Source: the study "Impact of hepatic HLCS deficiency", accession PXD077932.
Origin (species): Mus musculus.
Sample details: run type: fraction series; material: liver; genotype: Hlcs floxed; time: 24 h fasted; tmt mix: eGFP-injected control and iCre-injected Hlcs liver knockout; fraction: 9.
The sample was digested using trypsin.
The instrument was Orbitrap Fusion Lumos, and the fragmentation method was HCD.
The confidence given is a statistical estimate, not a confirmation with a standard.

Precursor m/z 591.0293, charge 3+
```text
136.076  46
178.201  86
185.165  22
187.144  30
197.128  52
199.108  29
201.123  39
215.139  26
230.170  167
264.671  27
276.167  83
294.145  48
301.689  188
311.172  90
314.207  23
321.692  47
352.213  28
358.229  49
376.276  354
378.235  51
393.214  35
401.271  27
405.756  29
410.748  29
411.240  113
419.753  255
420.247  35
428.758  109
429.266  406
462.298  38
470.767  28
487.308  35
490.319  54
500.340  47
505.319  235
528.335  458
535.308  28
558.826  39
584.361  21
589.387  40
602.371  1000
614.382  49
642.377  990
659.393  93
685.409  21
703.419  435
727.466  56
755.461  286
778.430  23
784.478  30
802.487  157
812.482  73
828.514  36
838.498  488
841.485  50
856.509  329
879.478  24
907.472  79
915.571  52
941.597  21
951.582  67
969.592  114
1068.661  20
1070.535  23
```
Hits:
1. (+229.16)-GAAVNLTLVTPEK(+229.16) | 0.99
Mods: a TMT 6/10/11-plex tag on the N-terminus and a TMT 6/10/11-plex tag on K13
Monoisotopic mass: 1770.0657 Da
Mass error: +0.2 ppm
Intensity explained: 79%
Order taken from the database: G1-A2
Explained peaks: internal-LT-CO (187.144); internal-LT-H2O (197.128); internal-TP (199.108); internal-VT (201.123); internal-LT (215.139); tag ion (230.170); y3++ (301.689); internal-TLV (314.207); y4++ (352.213); b2 (358.229); y1 (376.276); a3 (401.271); b3 (429.266); y2-H2O (487.308); a4 (500.340); y2 (505.319); b4 (528.335); y3-H2O (584.361); y3 (602.371); a5 (614.382); b5 (642.377); y4-H2O (685.409); y4 (703.419); a6 (727.466); b6 (755.461); y5-H2O (784.478); y5 (802.487); a7 (828.514); b7-H2O (838.498); b7 (856.509); y6 (915.571); a8 (941.597); b8-H2O (951.582); b8 (969.592); b9 (1068.661)